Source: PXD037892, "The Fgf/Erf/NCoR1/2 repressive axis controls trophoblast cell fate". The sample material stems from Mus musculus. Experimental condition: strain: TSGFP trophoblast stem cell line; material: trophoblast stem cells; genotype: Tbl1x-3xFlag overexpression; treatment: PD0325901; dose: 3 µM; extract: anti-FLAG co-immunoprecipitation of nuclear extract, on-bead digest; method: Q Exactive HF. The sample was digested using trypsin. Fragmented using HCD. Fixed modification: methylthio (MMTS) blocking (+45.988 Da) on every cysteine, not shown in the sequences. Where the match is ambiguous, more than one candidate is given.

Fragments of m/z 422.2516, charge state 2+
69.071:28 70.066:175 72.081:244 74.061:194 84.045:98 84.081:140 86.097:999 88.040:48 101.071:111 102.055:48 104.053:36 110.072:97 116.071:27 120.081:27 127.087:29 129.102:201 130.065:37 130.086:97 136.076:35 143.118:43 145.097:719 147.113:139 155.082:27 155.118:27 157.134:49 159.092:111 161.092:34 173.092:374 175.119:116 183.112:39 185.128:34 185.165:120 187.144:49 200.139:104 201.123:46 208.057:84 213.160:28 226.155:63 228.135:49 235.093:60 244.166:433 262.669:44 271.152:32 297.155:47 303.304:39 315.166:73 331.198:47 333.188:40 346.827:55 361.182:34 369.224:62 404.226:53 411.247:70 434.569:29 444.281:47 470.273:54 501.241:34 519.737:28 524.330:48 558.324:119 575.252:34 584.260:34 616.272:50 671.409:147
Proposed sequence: TALNSLPK (confidence 0.99)
Mods: none | Precursor mass error: +2.9 ppm | Matched intensity: 65% | Bonds covered: 5 of 7 | Measured neutral mass: 842.489 Da
Peak identities: 147.113 -> y1 | 244.166 -> y2 | 444.281 -> y4 | 558.324 -> y5 | 671.409 -> y6 | 173.092 -> b2 | 129.102 -> y1-H2O | 130.086 -> y1-NH3 | 226.155 -> y2-H2O | 271.152 -> y5-NH3++ | 155.082 -> b2-H2O | 74.061 -> a1 | 145.097 -> a2 | 157.134 -> AL-CO internal | 183.112 -> SL-H2O internal | 185.128 -> AL internal | 200.139 -> LN-CO internal | 201.123 -> SL internal | 228.135 -> LN internal | 297.155 -> LNS-H2O internal | 315.166 -> LNS internal | 70.066 -> immonium P | 84.081 -> immonium K-NH3 | 86.097 -> immonium L/I